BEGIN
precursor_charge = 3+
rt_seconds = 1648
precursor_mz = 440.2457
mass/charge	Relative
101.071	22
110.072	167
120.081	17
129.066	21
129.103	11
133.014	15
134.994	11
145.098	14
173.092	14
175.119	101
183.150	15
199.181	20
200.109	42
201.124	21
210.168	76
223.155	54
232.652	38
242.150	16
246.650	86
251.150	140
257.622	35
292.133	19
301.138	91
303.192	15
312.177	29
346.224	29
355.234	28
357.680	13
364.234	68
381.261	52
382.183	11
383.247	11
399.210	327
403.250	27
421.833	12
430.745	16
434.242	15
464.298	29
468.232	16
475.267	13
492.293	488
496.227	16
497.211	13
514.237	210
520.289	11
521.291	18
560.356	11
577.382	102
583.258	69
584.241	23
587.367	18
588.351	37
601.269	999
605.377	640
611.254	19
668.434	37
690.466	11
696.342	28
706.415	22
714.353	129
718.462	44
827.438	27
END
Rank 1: HLLQLLSN[Deamidated]SHR (very high)
Elemental formula: C57H95N19O17 | Calculated monoisotopic mass: 1317.7153 Da | Bond coverage: 9 of 10 | Taxon: Homo sapiens | Precursor neutral mass: 1317.715 Da | Order taken from the database: H1-L2
Marked peaks:
101.071 imm Q
110.072 imm H
175.119 y1
200.109 y3²⁺
201.124 int(LS)
223.155 a2
242.150 int(LQ)
246.650 b4²⁺
251.150 b2
257.622 y4²⁺
292.133 y5-H2O²⁺
301.138 y5²⁺
303.192 b5²⁺
312.177 y2
346.224 b3-H2O
355.234 int(LLQ)
357.680 y6²⁺
364.234 b3
382.183 y3-NH3
399.210 y3
403.250 b7²⁺
434.242 prec-H2O³⁺
464.298 a4
475.267 b4-NH3
492.293 b4
496.227 y4-H2O
497.211 y4-NH3
514.237 y4
577.382 a5
583.258 y5-H2O
584.241 y5-NH3
587.367 b5-H2O
588.351 b5-NH3
601.269 y5
605.377 b5
690.466 a6
696.342 y6-H2O
714.353 y6
718.462 b6
827.438 y7

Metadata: Organism(s): Homo sapiens. Digestion: trypsin. Fragmentation method: HCD.